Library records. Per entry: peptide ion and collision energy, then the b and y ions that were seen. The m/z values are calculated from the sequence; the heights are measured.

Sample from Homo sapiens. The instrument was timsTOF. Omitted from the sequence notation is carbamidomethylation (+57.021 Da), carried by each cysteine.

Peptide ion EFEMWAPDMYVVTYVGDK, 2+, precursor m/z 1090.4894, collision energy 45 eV
277.118, 539 [b2]
319.161, 657 [y3]
406.161, 644 [b3]
418.230, 414 [y4]
537.201, 493 [b4]
581.293, 289 [y5]
682.341, 329 [y6]
723.281, 381 [b5]
781.409, 460 [y7]
794.318, 894 [b6]
880.477, 657 [y8]
891.371, 243 [b7]
1043.541, 355 [y9]
1289.608, 329 [y11]
1386.661, 473 [y12]
1399.570, 315 [b11]
1457.698, 999 [y13]
1643.777, 230 [y14]

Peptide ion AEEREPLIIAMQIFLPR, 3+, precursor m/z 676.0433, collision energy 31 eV
272.172, 999 [y2]
330.130, 477 [b3]
385.256, 331 [y3]
452.757, 853 [y7++]
469.751, 623 [b8++]
488.276, 579 [y8++]
526.293, 656 [b9++]
532.324, 796 [y4]
544.818, 649 [y9++]
561.811, 815 [b10++]
615.273, 344 [b5]
627.332, 796 [b11++]
645.408, 700 [y5]
691.361, 884 [b12++]
747.903, 757 [b13++]
773.467, 643 [y6]
821.437, 706 [b14++]
825.410, 369 [b7]
904.507, 554 [y7]
938.494, 662 [b8]
975.544, 719 [y8]
1051.578, 216 [b9]
1088.629, 274 [y9]
1122.615, 337 [b10]
1201.713, 382 [y10]
1253.656, 344 [b11]

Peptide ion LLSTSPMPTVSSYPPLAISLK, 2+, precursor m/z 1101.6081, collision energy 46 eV
347.229, 404 [y3]
502.287, 342 [b5]
531.350, 761 [y5]
599.340, 368 [b6]
730.380, 528 [b7]
741.487, 368 [y7]
838.540, 999 [y8]
928.481, 419 [b9]
1001.603, 191 [y9]
1027.549, 254 [b10]
1088.635, 217 [y10]
1114.581, 316 [b11]
1175.667, 456 [y11]
1274.735, 399 [y12]
1472.836, 160 [y14]

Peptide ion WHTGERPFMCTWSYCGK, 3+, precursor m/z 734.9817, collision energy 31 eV
425.193, 820 [b3]
527.228, 803 [y4]
571.764, 722 [b9++]
614.260, 598 [y5]
767.358, 767 [b6]
800.340, 268 [y6]
901.387, 749 [y7]
920.390, 446 [b14++]
940.400, 928 [y15++]
1000.405, 446 [b15++]
1008.929, 847 [y16++]
1028.916, 999 [b16++]

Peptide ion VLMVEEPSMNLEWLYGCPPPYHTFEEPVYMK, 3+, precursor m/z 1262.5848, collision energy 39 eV
213.160, 149 [b2]
278.153, 99 [y2]
344.200, 137 [b3]
441.217, 77 [y3]
443.269, 141 [b4]
572.311, 416 [b5]
637.338, 161 [y5]
701.354, 999 [b6]
766.380, 180 [y6]
798.407, 62 [b7]
819.387, 88 [y13++]
867.913, 152 [y14++]
885.439, 200 [b8]
895.423, 178 [y7]
947.929, 149 [y15++]
976.440, 178 [y16++]
1016.479, 196 [b9]
1057.971, 354 [y17++]
1114.513, 70 [y18++]
1207.553, 92 [y19++]
1272.074, 123 [y20++]
1328.616, 143 [y21++]
1372.649, 117 [b12]
1385.638, 99 [y22++]
1451.158, 53 [y23++]
1543.200, 152 [y25++]
1607.722, 68 [y26++]
1672.243, 121 [y27++]
1673.269, 71 [b28++]

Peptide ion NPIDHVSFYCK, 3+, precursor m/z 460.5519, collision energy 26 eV
307.143, 226 [y2]
325.187, 489 [b3]
352.657, 435 [y5++]
440.214, 347 [b4]
470.207, 376 [y3]
470.721, 506 [y7++]
528.234, 196 [y8++]
577.273, 615 [b5]
584.776, 481 [y9++]
617.271, 506 [b10++]
617.275, 999 [y4]
633.303, 405 [y10++]
704.307, 740 [y5]
763.373, 146 [b7]
803.376, 903 [y6]
940.435, 372 [y7]
1055.462, 188 [y8]
1168.546, 222 [y9]

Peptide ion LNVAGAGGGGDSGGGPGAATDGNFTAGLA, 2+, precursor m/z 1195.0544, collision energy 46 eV
331.198, 713 [y4]
398.240, 519 [b4]
432.245, 302 [y5]
526.298, 356 [b6]
693.357, 434 [y7]
750.378, 287 [y8]
754.384, 403 [b10]
865.405, 643 [y9]
956.443, 287 [b12]
966.453, 449 [y10]
1013.465, 217 [b13]
1037.490, 619 [y11]
1262.601, 232 [y14]
1281.582, 999 [b17]
1352.619, 728 [b18]

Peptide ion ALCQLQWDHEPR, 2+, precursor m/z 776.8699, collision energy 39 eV
272.172, 946 [y2]
401.214, 318 [y3]
473.218, 787 [b4]
538.273, 568 [y4]
586.302, 515 [b5]
653.300, 984 [y5]
714.360, 272 [b6]
839.379, 999 [y6]
900.440, 333 [b7]
967.438, 538 [y7]
1080.522, 538 [y8]
1208.581, 280 [y9]
1281.568, 401 [b10]
1368.611, 379 [y10]